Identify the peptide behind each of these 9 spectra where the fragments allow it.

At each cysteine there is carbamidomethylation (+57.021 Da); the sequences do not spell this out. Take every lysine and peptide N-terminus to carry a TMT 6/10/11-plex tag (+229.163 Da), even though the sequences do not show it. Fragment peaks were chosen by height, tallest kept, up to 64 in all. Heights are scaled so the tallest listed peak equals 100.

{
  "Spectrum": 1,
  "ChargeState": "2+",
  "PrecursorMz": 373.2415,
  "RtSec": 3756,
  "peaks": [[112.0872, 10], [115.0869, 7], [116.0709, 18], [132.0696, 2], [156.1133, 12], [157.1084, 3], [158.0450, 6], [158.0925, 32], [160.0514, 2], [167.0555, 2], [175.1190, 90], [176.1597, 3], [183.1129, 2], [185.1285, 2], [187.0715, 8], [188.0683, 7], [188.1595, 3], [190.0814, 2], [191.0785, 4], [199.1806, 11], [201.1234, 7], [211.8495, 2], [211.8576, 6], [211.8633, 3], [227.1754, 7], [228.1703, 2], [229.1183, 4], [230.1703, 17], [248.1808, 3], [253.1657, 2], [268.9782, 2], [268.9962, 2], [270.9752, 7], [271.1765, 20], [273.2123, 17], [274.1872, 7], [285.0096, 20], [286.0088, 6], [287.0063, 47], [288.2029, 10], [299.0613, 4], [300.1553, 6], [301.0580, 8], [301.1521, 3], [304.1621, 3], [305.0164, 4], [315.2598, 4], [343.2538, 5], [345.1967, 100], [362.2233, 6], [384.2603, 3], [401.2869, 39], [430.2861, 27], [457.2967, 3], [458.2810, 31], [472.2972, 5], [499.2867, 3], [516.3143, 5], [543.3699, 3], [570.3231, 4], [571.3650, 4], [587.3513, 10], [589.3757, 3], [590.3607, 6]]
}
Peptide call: no peptide assigned

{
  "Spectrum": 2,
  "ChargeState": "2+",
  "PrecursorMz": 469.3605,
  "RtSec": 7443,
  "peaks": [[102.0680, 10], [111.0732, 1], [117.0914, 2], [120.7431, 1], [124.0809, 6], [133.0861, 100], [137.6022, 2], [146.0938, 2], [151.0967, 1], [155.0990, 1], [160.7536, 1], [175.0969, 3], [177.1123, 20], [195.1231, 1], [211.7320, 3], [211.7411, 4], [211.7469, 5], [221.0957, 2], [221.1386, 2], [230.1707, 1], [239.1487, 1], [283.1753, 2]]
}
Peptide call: unidentified

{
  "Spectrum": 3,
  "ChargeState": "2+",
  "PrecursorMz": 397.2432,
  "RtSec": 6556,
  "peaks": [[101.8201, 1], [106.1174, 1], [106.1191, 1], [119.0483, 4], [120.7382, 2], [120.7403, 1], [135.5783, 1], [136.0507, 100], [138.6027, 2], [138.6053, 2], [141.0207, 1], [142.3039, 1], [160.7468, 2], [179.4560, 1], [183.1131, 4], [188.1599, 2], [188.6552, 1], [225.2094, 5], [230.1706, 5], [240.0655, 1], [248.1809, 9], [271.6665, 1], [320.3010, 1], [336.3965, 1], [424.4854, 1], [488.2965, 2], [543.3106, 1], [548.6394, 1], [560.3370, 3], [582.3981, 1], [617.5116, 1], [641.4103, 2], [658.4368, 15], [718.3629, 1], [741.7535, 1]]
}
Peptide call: none found

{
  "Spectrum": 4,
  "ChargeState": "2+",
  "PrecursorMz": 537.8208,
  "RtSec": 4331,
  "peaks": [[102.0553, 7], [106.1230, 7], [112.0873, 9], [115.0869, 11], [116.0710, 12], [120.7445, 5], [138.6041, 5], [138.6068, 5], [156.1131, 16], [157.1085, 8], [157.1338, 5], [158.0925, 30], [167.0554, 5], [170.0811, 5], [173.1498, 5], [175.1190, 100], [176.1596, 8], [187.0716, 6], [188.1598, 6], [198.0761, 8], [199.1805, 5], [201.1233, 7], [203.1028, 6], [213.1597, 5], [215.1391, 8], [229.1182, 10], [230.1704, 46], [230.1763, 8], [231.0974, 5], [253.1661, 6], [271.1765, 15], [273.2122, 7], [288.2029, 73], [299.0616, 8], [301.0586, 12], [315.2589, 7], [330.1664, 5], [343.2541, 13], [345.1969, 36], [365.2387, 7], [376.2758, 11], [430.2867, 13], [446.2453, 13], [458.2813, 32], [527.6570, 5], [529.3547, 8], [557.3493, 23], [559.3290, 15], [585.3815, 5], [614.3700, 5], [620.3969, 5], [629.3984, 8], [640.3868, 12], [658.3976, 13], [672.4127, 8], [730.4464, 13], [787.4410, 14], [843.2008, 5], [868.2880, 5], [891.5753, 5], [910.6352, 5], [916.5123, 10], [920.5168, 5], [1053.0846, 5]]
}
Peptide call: DLVTELR (good, 85%)
Cleavages seen: 6 of 6
Protein: DOMINA protein (jumu, Q9XTP7)
Order not shown by the fragments: none
Peak identities:
y1 175.1190
y2 288.2029
intact tag 230.1704
b1 345.1969
b2 458.2813
y1-NH3 158.0925
b3 557.3493
y2-NH3 271.1765
b5 787.4410
y6 730.4464
b4 658.3976
a2 430.2867
b4-H2O 640.3868
imm. R-NH3 112.0873
y1-H2O 157.1085
a3 529.3547
int VT 201.1233
imm. E 102.0553
int TE-CO 203.1028
int VTE 330.1664
int TE 231.0974
int LV 213.1597

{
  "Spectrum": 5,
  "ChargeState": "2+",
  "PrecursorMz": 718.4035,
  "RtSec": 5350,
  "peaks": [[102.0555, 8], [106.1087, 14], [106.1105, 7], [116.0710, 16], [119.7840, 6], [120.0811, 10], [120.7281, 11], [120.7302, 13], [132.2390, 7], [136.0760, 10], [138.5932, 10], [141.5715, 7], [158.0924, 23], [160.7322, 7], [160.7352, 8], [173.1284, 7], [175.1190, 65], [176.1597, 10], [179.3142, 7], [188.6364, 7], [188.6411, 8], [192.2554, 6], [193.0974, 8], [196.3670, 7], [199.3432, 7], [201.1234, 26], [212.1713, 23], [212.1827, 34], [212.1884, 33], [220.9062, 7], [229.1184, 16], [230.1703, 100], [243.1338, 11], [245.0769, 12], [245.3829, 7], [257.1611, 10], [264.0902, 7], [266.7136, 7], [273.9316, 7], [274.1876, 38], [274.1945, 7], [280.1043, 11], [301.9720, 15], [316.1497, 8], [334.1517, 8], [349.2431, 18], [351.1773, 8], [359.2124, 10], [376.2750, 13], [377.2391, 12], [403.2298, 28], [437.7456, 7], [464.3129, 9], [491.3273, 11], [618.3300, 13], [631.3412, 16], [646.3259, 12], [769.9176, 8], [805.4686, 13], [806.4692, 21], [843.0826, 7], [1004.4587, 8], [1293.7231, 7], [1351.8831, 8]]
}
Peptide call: FLSLDLDEVR (fair, 80%)
Peak identities:
intact tag 230.1703
y1 175.1190
y2 274.1876
y3 403.2298
y1-NH3 158.0924
a1 349.2431
y5 631.3412
b5 805.4686
b1 377.2391
imm. F 120.0811
y2-NH3 257.1611
imm. E 102.0555
int SLD 316.1497

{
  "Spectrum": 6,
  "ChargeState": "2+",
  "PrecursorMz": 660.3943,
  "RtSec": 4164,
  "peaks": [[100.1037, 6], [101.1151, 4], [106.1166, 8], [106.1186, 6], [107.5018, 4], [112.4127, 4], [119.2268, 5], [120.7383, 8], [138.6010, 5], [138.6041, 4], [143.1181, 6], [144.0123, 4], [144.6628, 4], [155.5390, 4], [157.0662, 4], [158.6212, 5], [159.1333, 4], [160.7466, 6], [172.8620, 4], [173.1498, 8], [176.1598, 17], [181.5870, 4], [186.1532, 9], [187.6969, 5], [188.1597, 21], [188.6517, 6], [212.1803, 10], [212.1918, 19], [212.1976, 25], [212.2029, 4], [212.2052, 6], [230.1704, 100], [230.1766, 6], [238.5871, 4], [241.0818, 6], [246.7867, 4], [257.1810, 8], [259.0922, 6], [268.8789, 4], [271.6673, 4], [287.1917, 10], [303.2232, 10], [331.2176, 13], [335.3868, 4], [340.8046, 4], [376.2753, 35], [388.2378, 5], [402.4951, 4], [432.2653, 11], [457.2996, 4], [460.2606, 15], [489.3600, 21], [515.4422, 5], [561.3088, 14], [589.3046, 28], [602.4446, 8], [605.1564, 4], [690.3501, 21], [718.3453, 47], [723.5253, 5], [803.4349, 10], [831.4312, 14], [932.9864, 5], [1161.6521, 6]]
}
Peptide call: TEEELLK (good, 85%)
Cleavages seen: 6 of 6
Protein: Kismet, isoform C (kis, B7Z002)
Order not shown by the fragments: none
Peak identities:
intact tag 230.1704
b4 718.3453
y1 376.2753
b3 589.3046
y2 489.3600
a4 690.3501
b2 460.2606
a3 561.3088
b5 831.4312
b1 331.2176
a2 432.2653
a1 303.2232
a5 803.4349
y3 602.4446

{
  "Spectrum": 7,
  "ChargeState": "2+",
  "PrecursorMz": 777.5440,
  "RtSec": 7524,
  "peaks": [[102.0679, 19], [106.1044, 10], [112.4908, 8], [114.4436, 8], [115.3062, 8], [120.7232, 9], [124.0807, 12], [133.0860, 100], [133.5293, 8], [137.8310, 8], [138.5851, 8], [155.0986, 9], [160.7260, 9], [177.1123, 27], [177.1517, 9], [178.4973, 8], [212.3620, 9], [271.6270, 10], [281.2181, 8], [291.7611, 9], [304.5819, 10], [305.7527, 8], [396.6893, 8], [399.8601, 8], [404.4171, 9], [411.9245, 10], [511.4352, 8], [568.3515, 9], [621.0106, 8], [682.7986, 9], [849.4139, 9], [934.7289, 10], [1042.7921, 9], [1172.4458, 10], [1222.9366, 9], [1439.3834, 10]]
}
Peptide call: no confident match

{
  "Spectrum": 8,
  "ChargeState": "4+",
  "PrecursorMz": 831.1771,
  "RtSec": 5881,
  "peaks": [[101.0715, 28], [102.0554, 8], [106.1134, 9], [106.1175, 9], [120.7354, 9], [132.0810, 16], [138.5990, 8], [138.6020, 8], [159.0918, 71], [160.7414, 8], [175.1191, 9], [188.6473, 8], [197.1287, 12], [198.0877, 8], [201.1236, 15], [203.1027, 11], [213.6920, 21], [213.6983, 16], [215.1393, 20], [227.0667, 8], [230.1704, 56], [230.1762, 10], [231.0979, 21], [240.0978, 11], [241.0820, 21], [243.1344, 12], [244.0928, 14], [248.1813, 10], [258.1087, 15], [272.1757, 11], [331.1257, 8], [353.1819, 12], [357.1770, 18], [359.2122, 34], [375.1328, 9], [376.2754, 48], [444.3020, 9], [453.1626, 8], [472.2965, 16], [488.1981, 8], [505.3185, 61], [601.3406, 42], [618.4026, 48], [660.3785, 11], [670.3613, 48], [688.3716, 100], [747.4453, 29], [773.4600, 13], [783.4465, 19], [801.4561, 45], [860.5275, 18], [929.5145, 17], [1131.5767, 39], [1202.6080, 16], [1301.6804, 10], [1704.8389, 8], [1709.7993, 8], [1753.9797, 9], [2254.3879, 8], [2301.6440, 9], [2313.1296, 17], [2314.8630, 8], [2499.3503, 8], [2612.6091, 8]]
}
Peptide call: no confident match

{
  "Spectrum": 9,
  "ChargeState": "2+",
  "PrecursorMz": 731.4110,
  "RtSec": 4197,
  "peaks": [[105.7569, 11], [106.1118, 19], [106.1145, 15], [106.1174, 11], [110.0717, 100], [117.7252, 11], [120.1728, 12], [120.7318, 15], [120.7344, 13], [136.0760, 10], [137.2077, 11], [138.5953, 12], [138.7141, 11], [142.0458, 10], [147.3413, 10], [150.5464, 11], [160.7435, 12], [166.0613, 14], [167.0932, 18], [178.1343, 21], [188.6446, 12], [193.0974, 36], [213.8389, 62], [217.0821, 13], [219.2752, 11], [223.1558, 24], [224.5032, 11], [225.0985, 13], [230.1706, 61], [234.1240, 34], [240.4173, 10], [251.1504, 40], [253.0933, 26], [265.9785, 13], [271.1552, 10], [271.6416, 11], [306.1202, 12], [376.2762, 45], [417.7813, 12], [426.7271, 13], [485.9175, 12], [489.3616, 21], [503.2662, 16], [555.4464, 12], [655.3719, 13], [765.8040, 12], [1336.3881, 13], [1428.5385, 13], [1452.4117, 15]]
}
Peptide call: unknown

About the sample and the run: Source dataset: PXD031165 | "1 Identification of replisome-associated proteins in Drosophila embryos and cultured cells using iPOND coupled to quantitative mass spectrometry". Sampled organism(s): Drosophila melanogaster. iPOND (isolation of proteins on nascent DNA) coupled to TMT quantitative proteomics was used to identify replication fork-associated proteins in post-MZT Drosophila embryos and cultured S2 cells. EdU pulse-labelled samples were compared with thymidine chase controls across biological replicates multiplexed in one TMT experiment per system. EdU pulse (about 10 min) or thymidine chase (30 min), formaldehyde fixation, click biotinylation, streptavidin capture; trypsin digestion, TMT10plex labelling, MudPIT LC-MS/MS on Exploris 480 (embryos) or Q Exactive HF (S2 cells), Proteome Discoverer search results. Conditions of this sample: material: whole embryos; time: 3-5 h after egg laying (post-MZT); extract: iPOND streptavidin pull-down of EdU-labelled nascent chromatin; multiplexed conditions: EdU pulse and thymidine chase replicates. Enzymatic digestion was performed using trypsin. The spectra were recorded with HCD fragmentation.